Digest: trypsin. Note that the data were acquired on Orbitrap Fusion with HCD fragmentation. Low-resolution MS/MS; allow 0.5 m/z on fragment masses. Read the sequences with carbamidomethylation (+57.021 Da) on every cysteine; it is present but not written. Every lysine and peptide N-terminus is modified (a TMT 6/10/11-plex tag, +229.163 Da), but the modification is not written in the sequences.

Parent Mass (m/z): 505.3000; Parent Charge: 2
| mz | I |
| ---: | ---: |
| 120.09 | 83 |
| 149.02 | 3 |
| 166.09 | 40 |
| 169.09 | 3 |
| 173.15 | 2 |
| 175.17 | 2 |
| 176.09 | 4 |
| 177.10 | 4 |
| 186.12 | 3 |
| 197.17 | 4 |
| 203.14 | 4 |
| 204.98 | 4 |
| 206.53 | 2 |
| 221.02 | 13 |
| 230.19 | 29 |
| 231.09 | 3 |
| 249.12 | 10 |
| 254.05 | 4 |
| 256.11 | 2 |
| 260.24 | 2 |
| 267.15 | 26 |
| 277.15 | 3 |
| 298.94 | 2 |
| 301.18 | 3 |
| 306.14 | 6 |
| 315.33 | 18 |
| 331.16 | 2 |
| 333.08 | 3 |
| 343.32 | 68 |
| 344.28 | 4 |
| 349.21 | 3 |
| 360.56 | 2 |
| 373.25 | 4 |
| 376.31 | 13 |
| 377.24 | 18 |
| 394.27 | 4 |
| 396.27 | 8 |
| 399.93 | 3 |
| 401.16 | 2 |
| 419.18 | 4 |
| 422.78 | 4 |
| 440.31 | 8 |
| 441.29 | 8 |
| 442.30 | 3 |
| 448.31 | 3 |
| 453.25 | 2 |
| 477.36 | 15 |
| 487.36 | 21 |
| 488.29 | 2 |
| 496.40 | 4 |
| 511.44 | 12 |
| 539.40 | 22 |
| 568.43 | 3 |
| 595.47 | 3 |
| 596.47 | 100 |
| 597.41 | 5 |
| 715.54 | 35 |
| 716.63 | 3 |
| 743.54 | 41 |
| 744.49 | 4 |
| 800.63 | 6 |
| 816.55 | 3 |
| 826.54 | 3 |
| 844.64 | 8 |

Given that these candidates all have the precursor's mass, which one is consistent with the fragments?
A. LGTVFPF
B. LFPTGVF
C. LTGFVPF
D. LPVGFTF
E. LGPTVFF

D, which is LPVGFTF.

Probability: 99%
Peak identities: 166.09 = y1, 267.15 = y2, 343.32 = b1, 440.31 = b2, 539.40 = b3, 596.47 = b4, 743.54 = b5, 844.64 = b6, 249.12 = y2-H2O, 396.27 = y3-H2O, 453.25 = y4-H2O, 826.54 = b6-H2O, 315.33 = a1, 511.44 = a3, 568.43 = a4, 715.54 = a5, 816.55 = a6, 120.09 = immonium F, 597.41 = b4 13C, 744.49 = b5 13C